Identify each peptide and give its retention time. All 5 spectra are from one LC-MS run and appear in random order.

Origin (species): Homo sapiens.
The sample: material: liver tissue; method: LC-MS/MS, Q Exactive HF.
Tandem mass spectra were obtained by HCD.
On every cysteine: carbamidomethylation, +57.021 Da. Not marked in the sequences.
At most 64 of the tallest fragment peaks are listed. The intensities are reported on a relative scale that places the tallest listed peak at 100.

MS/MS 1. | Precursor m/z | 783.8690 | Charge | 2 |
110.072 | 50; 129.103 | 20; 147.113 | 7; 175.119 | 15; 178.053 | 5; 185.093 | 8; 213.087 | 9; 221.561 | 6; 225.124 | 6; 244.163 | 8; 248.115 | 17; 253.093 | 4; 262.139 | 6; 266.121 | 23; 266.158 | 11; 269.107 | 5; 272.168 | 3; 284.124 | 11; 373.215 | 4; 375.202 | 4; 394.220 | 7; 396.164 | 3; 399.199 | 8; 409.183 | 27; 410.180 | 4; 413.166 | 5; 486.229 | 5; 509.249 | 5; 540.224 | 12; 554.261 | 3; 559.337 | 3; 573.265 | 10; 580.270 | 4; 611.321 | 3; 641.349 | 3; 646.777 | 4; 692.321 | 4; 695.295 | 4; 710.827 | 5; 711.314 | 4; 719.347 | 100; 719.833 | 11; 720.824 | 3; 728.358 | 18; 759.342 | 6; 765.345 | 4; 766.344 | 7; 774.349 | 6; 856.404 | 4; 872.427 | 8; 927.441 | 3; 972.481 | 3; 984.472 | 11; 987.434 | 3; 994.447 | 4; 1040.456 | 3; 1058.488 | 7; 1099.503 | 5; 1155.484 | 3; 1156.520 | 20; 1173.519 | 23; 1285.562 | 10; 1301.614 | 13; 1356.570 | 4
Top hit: GAHKDADLWSSHDK
Probability: 99%
Marked peaks: 110.072 immonium H, 129.103 y1-H2O, 147.113 y1, 248.115 b3-H2O, 262.139 y2, 266.121 b3, 394.220 b4, 399.199 y3, 486.229 y4, 509.249 b5, 573.265 y5, 710.827 b13^2+, 711.314 y12-NH3^2+, 719.833 y12^2+, 759.342 y6, 872.427 y7, 987.434 y8, 1058.488 y9, 1173.519 y10, 1301.614 y11
RT (min): 20.4

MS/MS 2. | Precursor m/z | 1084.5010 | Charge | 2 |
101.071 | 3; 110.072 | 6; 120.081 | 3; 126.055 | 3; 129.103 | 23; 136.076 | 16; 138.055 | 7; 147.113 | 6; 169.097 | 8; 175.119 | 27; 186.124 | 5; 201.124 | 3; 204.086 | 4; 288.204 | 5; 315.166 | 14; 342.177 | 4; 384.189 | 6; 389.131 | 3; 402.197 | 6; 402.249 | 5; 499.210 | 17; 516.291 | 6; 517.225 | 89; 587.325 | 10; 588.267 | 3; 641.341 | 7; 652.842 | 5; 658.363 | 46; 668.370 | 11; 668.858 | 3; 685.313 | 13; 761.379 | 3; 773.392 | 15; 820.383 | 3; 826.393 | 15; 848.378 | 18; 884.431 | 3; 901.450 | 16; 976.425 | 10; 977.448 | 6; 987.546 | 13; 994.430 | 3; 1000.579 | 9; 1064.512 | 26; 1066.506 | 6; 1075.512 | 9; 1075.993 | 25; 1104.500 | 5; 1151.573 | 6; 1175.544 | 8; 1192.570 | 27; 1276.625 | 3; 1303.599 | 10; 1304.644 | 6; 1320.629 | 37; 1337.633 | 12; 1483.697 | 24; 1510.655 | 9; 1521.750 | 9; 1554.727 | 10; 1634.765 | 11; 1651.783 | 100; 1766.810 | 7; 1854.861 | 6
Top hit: KGESDPAYQQYQDAANNLR
Probability: 99%
Marked peaks: 101.071 immonium Q, 136.076 immonium Y, 169.097 b2-NH3, 175.119 y1, 186.124 b2, 288.204 y2, 315.166 b3, 342.177 internal-NNL, 384.189 b4-H2O, 389.131 internal-GESD, 402.197 b4, 402.249 y3, 499.210 b5-H2O, 516.291 y4, 517.225 b5, 587.325 y5, 641.341 y6-NH3, 658.363 y6, 685.313 b7, 773.392 y7, 820.383 a8, 826.393 y14^2+, 848.378 b8, 884.431 y8-NH3, 901.450 y8, 976.425 b9, 1064.512 y9, 1075.512 parent-H2O^2+, 1075.993 parent-NH3^2+, 1104.500 b10, 1175.544 y10-NH3, 1192.570 y10, 1303.599 y11-NH3, 1320.629 y11, 1483.697 y12, 1510.655 b13, 1554.727 y13, 1634.765 y14-NH3, 1651.783 y14, 1766.810 y15
RT (min): 43.6

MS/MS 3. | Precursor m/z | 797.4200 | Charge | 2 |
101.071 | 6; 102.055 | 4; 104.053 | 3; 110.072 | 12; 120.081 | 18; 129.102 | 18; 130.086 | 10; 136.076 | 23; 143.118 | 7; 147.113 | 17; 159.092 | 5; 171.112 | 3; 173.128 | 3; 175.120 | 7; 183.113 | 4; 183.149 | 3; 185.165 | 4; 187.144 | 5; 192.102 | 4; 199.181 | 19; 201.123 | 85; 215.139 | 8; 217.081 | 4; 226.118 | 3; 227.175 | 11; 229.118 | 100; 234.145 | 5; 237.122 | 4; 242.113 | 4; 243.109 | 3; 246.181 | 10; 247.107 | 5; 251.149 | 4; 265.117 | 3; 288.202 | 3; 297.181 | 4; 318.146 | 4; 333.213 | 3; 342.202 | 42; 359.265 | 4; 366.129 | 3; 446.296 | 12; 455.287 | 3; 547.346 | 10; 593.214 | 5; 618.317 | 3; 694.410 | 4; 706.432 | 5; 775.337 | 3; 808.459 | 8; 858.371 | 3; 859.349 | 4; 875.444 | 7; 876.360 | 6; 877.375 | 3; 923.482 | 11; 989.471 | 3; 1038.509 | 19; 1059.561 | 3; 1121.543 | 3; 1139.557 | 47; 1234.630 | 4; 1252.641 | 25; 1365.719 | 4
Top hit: DIILTDDNFTSIVK
Probability: 99%
Marked peaks: 120.081 immonium F, 129.102 y1-H2O, 130.086 y1-NH3, 147.113 y1, 187.144 internal-LT-CO, 199.181 internal-II-CO, 201.123 a2, 215.139 internal-LT, 217.081 internal-TD, 227.175 internal-II, 229.118 b2, 246.181 y2, 342.202 b3, 359.265 y3, 446.296 y4, 455.287 b4, 547.346 y5, 618.317 y11-NH3^2+, 694.410 y6, 808.459 y7, 923.482 y8, 1038.509 y9, 1121.543 y10-H2O, 1139.557 y10, 1234.630 y11-H2O, 1252.641 y11, 1365.719 y12
RT (min): 77.4

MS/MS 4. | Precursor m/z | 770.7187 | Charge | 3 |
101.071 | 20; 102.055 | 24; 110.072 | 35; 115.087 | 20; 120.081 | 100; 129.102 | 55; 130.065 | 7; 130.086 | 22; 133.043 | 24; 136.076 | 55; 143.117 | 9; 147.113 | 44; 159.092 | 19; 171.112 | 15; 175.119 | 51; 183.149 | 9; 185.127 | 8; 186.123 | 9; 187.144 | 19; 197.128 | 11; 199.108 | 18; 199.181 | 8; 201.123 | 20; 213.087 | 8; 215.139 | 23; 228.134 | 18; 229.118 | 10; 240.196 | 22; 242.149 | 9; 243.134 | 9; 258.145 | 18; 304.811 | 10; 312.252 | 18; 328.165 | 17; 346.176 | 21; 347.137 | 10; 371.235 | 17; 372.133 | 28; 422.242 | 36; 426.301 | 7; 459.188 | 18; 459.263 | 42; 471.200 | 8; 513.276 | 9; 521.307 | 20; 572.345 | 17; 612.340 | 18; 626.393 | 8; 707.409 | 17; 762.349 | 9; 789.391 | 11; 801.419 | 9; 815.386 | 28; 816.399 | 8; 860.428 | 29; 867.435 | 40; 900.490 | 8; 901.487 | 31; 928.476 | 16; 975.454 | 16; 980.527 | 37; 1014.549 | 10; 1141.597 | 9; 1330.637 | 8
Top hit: PTFILGCAPCNVICSVVFQK
Probability: 99%
Marked peaks: 101.071 immonium Q, 120.081 immonium F, 129.102 y1-H2O, 130.086 y1-NH3, 133.043 immonium C(cam), 147.113 y1, 171.112 a2, 199.108 b2, 258.145 y2-NH3, 328.165 b3-H2O, 346.176 b3, 347.137 internal-CSV, 372.133 internal-PCN, 422.242 y3, 459.263 b4, 471.200 internal-PCNV, 521.307 y4, 572.345 b5, 707.409 y6, 789.391 b7, 860.428 b8, 867.435 y7, 980.527 y8, 1330.637 b12
RT (min): 99.2

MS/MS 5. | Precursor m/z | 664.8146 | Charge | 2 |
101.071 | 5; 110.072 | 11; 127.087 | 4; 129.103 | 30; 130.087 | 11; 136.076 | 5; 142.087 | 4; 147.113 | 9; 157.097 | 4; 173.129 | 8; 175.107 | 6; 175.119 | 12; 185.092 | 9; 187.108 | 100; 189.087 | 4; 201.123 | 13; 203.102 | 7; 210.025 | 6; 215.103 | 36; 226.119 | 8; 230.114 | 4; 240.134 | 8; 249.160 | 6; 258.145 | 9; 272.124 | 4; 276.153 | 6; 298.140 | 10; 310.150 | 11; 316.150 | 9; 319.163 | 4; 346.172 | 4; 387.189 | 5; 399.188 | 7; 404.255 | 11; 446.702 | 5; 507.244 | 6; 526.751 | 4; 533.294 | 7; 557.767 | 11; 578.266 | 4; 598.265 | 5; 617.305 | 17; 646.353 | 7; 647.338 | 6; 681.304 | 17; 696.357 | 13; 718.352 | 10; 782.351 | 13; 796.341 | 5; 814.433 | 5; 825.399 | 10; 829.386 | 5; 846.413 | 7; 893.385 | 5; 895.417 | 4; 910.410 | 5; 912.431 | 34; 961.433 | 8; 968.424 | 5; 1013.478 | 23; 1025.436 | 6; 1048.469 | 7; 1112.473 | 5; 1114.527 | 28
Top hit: DVTTSEYEKEK
Probability: 99%
Marked peaks: 129.103 y1-H2O, 130.087 y1-NH3, 136.076 immonium Y, 147.113 y1, 173.129 internal-VT-CO, 175.107 internal-TT-CO, 185.092 internal-TT-H2O, 187.108 a2, 189.087 internal-TS, 201.123 internal-VT, 203.102 internal-TT, 215.103 b2, 258.145 y2-H2O, 276.153 y2, 298.140 b3-H2O, 316.150 b3, 387.189 internal-EKE, 399.188 b4-H2O, 404.255 y3, 507.244 y8^2+, 533.294 y4, 557.767 y9^2+, 696.357 y5, 796.341 b7, 825.399 y6, 912.431 y7, 1013.478 y8, 1114.527 y9
RT (min): 19.7